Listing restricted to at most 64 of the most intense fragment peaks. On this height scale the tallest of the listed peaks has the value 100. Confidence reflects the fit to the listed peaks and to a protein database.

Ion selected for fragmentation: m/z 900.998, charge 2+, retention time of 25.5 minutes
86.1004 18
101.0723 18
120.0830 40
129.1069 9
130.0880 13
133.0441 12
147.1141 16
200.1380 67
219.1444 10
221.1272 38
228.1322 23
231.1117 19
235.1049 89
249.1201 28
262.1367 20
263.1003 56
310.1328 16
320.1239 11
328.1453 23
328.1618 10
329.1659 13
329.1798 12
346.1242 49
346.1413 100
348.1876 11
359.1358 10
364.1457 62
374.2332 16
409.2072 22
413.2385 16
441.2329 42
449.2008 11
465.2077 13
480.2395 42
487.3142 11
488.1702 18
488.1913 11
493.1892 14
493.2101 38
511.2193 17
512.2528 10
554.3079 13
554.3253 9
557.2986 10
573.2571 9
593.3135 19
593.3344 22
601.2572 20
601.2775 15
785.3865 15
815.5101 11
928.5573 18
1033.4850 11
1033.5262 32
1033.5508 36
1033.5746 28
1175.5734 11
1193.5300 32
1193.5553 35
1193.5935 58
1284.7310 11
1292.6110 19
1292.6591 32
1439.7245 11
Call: [Carbamidomethyl]-AVTTSDQILNTLLNLK
Estimated confidence: 40%
Explained peaks: a2 at 200.1380, b2 at 228.1322, a1 at 101.0723, y8 at 928.5573, y1 at 147.1141, y3 at 374.2332, y1-NH3 at 130.0880, b3 at 329.1798, y11 at 1284.7310, y4 at 487.3142, y7 at 815.5101

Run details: The sample: organism: Helicobacter pylori. Digestion: trypsin.